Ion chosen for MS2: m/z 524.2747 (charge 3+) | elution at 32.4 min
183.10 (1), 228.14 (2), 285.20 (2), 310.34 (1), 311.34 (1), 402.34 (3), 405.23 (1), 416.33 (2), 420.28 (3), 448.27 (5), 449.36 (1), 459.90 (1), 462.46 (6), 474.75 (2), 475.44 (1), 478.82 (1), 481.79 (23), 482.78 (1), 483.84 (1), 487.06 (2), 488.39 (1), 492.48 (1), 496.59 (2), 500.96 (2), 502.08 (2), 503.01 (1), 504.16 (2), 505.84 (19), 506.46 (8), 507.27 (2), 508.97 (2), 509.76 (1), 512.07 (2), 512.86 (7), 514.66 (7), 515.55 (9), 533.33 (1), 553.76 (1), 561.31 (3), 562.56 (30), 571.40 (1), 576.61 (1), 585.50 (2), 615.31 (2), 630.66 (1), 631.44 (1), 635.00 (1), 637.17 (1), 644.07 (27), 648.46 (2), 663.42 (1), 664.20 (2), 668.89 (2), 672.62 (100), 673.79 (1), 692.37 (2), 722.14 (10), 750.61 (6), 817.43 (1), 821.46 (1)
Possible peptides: {"AGVGYLSNGHNVVQR": 0.99}
Modifications: none
Chemical formula: C67H107N23O21
Error: +0.7 ppm
Matched intensity: 72%
Backbone bonds with an ion: 8 of 14
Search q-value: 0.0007
Neutral mass: 1569.802 Da
Peak identities: y(3) = 402.34, y(8)++ = 462.46, y(9)++ = 505.84, y(10)++ = 562.56, y(11)++ = 644.07, y(12)++ = 672.62, y(13)++ = 722.14, y(13)+++ = 481.79, y(14)++ = 750.61, b(3) = 228.14, b(5) = 448.27, b(6) = 561.31, a(5) = 420.28, b(5) 13C = 449.36

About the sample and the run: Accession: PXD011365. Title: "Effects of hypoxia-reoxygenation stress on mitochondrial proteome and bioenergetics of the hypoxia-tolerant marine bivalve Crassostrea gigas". Sample: Magallana gigas. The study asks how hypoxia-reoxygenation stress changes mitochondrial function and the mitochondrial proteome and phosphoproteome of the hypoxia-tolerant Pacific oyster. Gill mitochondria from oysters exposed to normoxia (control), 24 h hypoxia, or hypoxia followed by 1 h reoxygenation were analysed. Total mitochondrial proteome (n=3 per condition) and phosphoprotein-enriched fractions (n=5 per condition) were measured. Sample details: material: gill mitochondria. enzyme=trypsin. Which fragmentation method? CID. Expect fragment mass errors of up to 0.5 m/z.